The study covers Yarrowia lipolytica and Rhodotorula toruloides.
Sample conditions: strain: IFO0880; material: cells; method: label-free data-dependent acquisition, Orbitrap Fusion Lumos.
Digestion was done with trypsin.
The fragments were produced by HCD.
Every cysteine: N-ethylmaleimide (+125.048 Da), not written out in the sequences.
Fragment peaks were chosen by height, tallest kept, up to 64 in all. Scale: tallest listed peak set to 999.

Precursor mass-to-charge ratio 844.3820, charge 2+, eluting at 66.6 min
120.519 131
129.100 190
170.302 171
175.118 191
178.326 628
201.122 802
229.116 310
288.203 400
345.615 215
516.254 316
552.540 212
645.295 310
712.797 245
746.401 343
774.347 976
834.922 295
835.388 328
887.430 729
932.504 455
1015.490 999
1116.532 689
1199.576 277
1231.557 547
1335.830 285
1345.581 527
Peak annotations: 175.12 [y1 +R], 288.20 [y2 +L], 516.25 [y3 +C], 645.30 [y4 +E], 774.35 [y5 +E], 887.43 [y6 +I], 1015.49 [y7 +Q], 1116.53 [y8 +T], 1231.56 [y9 +D], 1345.58 [y10 +N], 229.12 [b2 +DL], 201.12 [a2], 835.39 [precursor-H2O^2]
Suggested sequence: DLNNDTQIEECLR - 99%
Formula: C68H110N20O28S | Precursor error: -1.5 ppm | Cleavages seen: 11 of 12 | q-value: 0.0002 | Observed mass: 1686.749 Da | Peptide ends: one end was not made by the enzyme